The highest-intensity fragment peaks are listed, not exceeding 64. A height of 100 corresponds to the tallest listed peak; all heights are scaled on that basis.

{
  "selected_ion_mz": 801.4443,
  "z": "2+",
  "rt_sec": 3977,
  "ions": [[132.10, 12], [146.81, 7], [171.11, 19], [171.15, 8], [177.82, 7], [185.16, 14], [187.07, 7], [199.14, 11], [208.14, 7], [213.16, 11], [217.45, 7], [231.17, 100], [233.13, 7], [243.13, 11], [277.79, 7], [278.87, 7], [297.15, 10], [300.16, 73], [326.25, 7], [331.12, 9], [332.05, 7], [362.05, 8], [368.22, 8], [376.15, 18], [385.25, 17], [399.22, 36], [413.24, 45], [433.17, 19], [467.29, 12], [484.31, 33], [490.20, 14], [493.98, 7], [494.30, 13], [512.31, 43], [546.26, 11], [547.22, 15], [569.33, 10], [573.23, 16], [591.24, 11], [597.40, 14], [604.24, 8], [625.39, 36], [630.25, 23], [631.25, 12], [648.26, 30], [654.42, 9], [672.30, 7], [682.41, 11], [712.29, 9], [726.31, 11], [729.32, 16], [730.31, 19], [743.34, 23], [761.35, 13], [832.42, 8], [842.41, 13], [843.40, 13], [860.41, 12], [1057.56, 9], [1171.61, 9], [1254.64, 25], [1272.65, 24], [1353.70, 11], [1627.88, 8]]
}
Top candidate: LGELVLGPYDNTVVL
Confidence: confident
Runners-up: n/a
PTMs: none
Formula: C74H120N16O23
Error: +1.8 ppm
Explained intensity: 63%
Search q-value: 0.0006
From protein: Collagen alpha-1(XII) chain (Col12a1, Q60847)
Location: 1130-1144
Organism: Mus musculus
Peptide ends: one end was not made by the enzyme
Order not shown by the fragments: L1-G2, P8-D10
Peak labels: 132.10: y_1; 231.17: y_2; 171.11: b_2; 300.16: b_3; 413.24: b_4; 512.31: b_5; 625.39: b_6; 682.41: b_7; 1057.56: b_10; 1171.61: b_11; 1272.65: b_12; 213.16: y_2-H2O; 494.30: b_5-H2O; 1254.64: b_12-H2O; 1353.70: b_13-H2O; 385.25: a_4; 484.31: a_5; 597.40: a_6; 654.42: a_7; 171.15: int(VV-CO); 187.07: int(GE); 199.14: int(VV); 243.13: int(EL); 326.25: int(LVL); 331.12: int(DNT); 376.15: int(PYD); 399.22: int(GELV); 433.17: int(GPYD); 490.20: int(PYDN); 591.24: int(PYDNT)

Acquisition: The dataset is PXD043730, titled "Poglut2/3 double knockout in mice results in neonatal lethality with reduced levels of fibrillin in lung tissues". Sample from Mus musculus. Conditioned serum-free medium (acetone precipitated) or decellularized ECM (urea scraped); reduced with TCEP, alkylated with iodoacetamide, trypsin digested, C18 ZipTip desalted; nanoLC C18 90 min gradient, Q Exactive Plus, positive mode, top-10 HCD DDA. Proteins were subjected to digestion with trypsin. Fragmentation technique: HCD.